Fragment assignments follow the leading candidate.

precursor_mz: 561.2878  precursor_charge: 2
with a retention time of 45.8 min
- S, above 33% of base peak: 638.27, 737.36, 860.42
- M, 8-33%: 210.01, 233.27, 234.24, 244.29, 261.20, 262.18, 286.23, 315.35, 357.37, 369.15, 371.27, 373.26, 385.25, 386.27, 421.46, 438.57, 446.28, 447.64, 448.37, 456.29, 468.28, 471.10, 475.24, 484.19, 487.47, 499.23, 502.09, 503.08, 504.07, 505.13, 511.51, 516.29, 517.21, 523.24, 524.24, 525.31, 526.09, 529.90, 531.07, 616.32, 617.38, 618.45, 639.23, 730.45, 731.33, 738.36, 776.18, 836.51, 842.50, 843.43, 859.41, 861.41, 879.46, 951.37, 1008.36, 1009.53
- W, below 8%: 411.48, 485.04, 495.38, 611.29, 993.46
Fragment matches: 244.29: y2, 315.35: y3, 475.24: y4, 638.27: y5, 737.36: y6, 369.15: y6²⁺, 836.51: y7, 951.37: y8, 1008.36: y9, 286.23: b3, 385.25: b4, 484.19: b5, 860.42: b8-H2O, 485.04: b5 isotope, 639.23: y5 isotope, 738.36: y6 isotope, 861.41: b8-H2O isotope, 1009.53: y9 isotope
Ranked matches:
- IGDVVYC[+57.0215]APK, probability 0.99
Theoretical neutral mass: 1120.5587 Da
Share of listed intensity explained: 46%
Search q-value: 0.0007
Precursor neutral mass: 1120.561 Da

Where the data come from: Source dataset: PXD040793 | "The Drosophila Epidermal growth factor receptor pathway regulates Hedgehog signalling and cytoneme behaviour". The sample under study is from Drosophila melanogaster. Sample details: material: whole larvae; genotype: act-Gal4, Gal80ts > UAS-Ihog-RFP; treatment: RFP-Trap pull-down of Ihog-RFP; time: 18 h transgene expression; extract: RFP-Trap immunoprecipitate. Proteolysis was carried out with trypsin. Peptides were fragmented with CID and the spectra were recorded on LTQ Orbitrap Velos. Fragments were measured at unit resolution, so match them within 0.5 m/z.